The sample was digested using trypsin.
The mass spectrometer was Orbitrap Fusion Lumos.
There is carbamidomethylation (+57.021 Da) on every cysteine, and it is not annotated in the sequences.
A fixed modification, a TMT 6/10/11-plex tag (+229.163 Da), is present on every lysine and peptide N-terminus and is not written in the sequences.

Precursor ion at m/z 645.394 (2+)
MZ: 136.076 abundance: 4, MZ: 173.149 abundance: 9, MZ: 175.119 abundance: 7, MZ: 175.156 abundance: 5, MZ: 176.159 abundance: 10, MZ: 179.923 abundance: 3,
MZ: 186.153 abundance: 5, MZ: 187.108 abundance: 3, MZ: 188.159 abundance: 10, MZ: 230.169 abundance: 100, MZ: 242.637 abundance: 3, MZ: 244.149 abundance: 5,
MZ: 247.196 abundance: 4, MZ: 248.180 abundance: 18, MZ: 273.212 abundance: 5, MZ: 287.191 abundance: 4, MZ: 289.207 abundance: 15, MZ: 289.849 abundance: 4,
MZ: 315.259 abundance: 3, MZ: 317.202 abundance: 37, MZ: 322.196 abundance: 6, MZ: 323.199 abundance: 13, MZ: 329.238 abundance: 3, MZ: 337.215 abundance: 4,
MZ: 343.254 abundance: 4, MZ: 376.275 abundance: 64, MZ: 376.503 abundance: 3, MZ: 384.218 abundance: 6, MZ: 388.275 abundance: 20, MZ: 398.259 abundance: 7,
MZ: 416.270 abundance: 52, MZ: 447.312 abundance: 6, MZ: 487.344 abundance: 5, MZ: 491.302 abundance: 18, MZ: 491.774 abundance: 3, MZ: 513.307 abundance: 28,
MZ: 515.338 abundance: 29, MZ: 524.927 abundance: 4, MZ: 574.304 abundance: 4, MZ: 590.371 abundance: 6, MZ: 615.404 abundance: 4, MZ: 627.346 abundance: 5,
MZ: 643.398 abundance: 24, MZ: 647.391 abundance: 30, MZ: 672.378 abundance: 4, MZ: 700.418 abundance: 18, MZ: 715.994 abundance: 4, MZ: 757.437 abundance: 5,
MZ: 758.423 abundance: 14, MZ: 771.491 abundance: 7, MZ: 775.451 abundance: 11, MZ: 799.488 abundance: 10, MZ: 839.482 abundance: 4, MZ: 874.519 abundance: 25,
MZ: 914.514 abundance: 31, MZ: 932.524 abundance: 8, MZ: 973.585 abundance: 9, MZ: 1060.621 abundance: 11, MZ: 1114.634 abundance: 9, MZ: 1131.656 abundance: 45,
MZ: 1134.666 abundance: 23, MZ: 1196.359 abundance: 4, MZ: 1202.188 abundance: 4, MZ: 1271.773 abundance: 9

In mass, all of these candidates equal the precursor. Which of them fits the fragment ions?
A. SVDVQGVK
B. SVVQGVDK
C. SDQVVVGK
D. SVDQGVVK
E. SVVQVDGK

SVVQGVDK, listed as B. Ion types: b and y; matched: 7 for A, 14 for B, 5 for C, 6 for D and 10 for E.

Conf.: 99%
Annotation: 376.275 [y1], 491.302 [y2], 590.371 [y3], 647.391 [y4], 775.451 [y5], 874.519 [y6], 973.585 [y7], 317.202 [b1], 416.270 [b2], 515.338 [b3], 643.398 [b4], 700.418 [b5], 799.488 [b6], 914.514 [b7], 757.437 [y5-18], 758.423 [y5-17], 398.259 [b2-18], 289.207 [a1], 388.275 [a2], 487.344 [a3], 615.404 [a4], 771.491 [a6], 230.169 [tag ion]